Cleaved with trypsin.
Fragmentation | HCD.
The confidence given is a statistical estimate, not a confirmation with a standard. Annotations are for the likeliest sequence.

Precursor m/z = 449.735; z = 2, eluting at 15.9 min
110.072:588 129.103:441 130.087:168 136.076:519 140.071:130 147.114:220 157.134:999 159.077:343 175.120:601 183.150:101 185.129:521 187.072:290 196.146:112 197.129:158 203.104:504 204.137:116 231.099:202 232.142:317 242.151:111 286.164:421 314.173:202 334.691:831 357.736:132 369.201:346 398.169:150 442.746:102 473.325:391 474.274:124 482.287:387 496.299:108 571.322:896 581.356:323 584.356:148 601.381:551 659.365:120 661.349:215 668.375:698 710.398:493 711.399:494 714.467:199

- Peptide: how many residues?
  Its length is 8 residues.

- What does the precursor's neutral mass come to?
  The m/z less the proton mass (1.00728), all multiplied by 2, is 897.455 Da.

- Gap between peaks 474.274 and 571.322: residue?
  Between the peaks lies a gap of 97.048, matching proline (P), for which the residue mass is 97.053.

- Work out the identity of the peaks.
  175.12,y1+
232.14,y2+
474.27,y4+
571.32,y5+
286.16,y5++
668.38,y6+
334.69,y6++
231.10,b2+
203.10,a2+

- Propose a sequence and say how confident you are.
  1. TEPPLEGR (99%)

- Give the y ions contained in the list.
  y1, y2, y4, y5 and y6.